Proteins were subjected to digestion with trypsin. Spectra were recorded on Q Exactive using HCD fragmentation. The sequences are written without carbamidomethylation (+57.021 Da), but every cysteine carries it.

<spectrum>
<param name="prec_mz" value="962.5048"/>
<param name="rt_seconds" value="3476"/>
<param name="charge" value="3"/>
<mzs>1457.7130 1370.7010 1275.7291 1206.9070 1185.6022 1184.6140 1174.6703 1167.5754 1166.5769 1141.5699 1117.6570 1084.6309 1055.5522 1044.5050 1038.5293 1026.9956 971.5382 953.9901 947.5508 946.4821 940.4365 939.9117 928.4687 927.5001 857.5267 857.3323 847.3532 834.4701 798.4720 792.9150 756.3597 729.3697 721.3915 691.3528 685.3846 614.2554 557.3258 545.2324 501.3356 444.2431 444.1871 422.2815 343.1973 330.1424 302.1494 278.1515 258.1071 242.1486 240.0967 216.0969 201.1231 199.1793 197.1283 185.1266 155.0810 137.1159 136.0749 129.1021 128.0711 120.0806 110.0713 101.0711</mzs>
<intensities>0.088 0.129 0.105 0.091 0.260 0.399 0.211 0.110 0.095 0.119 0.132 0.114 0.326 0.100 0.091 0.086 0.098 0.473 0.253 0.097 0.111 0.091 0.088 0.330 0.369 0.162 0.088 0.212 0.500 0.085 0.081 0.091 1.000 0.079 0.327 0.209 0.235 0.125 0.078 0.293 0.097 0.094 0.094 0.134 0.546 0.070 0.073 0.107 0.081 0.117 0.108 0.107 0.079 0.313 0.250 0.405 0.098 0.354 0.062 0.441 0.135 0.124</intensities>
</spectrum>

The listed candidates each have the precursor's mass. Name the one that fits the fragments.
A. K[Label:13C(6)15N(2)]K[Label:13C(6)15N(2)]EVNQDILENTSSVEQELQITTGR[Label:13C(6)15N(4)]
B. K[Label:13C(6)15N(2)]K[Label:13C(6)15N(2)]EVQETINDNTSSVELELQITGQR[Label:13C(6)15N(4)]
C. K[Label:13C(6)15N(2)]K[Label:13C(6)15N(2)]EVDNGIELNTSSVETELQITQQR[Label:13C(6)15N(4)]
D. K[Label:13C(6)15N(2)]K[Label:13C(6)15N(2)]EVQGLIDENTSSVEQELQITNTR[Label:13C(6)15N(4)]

Best fit: A

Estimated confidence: 0.99
What each peak is: Imm-Q at 101.0711, b2^2 at 137.1159, y1 at 185.1266, y2 at 242.1486, y3 at 343.1973, y4 at 444.2431, b4 at 501.3356, y5 at 557.3258, y6 at 685.3846, y13^2 at 729.3697, b14-H2O^2 at 792.9150, y7 at 798.4720, y8 at 927.5001, b8 at 971.5382, y9-NH3 at 1038.5293, b18^2 at 1044.5050, y9 at 1055.5522, b9 at 1084.6309, y10-NH3 at 1167.5754, y10 at 1184.6140, y12 at 1370.7010